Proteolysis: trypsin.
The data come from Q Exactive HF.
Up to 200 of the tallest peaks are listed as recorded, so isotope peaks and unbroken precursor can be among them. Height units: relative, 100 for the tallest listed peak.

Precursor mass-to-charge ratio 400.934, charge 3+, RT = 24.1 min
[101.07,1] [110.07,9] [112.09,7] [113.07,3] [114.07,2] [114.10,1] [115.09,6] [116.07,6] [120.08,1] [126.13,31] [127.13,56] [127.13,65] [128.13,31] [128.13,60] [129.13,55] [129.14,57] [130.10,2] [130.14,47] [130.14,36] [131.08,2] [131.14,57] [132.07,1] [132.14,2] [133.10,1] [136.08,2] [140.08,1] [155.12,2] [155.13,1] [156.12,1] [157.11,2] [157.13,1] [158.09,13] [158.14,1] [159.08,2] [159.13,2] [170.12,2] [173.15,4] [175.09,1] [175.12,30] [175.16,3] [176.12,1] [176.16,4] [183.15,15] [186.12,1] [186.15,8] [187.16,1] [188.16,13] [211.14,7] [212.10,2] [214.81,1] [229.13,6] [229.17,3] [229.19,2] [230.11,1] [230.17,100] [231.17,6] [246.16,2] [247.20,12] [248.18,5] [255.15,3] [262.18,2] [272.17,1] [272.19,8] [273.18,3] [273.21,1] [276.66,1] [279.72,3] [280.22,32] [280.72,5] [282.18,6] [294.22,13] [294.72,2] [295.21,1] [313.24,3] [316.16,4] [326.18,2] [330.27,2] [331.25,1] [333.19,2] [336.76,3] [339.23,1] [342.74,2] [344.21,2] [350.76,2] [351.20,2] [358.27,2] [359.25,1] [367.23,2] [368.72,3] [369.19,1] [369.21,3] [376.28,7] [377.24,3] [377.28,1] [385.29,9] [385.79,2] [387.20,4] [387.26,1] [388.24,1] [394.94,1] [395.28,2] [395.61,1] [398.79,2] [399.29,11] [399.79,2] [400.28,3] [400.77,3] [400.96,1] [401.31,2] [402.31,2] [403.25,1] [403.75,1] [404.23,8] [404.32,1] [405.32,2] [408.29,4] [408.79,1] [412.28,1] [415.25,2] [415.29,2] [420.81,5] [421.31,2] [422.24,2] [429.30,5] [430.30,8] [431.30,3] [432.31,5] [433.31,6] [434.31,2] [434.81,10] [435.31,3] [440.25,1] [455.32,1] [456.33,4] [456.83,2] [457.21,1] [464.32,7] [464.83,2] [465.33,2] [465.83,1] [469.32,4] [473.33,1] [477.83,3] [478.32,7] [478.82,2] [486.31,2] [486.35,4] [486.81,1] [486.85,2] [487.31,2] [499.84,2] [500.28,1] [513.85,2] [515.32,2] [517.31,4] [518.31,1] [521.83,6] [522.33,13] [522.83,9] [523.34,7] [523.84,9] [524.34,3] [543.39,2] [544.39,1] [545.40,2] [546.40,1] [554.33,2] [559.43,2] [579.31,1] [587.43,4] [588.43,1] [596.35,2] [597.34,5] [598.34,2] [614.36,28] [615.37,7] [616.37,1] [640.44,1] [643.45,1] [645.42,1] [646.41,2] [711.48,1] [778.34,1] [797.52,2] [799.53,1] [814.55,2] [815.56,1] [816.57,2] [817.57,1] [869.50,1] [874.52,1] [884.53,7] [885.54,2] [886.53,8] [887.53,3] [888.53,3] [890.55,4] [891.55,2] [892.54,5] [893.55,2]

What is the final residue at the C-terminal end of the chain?
Residue: arginine (R).

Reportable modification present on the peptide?
Yes (a TMT 6/10/11-plex tag on the N-terminus and a TMT 6/10/11-plex tag on K1).

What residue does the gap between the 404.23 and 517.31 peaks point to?
Peak-to-peak difference 113.08; matches leucine or isoleucine (L/I), residue mass 113.08.

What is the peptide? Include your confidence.
(+229.16)-K(+229.16)PIASAR
P(correct): 0.99
Close rivals: none close

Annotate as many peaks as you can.
| m/z | ion |
|---|---|
| 175.12 | y1 |
| 246.16 | y2 |
| 333.19 | y3 |
| 404.23 | y4 |
| 517.31 | y5 |
| 614.36 | y6 |
| 587.43 | b1 |
| 294.22 | b1++ |
| 342.74 | b2++ |
| 399.29 | b3++ |
| 434.81 | b4++ |
| 478.32 | b5++ |
| 157.11 | y1-H2O |
| 158.09 | y1-NH3 |
| 229.13 | y2-NH3 |
| 316.16 | y3-NH3 |
| 387.20 | y4-NH3 |
| 500.28 | y5-NH3 |
| 596.35 | y6-H2O |
| 597.34 | y6-NH3 |
| 469.32 | b5-H2O++ |
| 559.43 | a1 |
| 212.10 | internal-ASA-H2O |
| 230.11 | internal-ASA |
| 282.18 | internal-PIA |
| 369.21 | internal-PIAS |
| 440.25 | internal-PIASA |
| 112.09 | Imm-R-NH3 |
| 230.17 | whole tag |
| 126.13 | tag reporter |
| 127.13 | tag reporter |
| 127.13 | tag reporter |
| 128.13 | tag reporter |
| 128.13 | tag reporter |
| 129.13 | tag reporter |
| 129.14 | tag reporter |
| 130.14 | tag reporter |
| 130.14 | tag reporter |
| 131.14 | tag reporter |
| 132.14 | tag reporter M+1 |
| 176.12 | y1 M+1 |
| 231.17 | whole tag M+1 |
| 294.72 | b1++ M+1 |
| 399.79 | b3++ M+1 |
| 435.31 | b4++ M+1 |
| 478.82 | b5++ M+1 |
| 518.31 | y5 M+1 |
| 588.43 | b1 M+1 |
| 598.34 | y6-NH3 M+1 |
| 615.37 | y6 M+1 |
| 616.37 | y6 M+2 |

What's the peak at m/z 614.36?
Peak m/z 614.36 -> y6: the last 6 residues (PIASAR), charge 1+.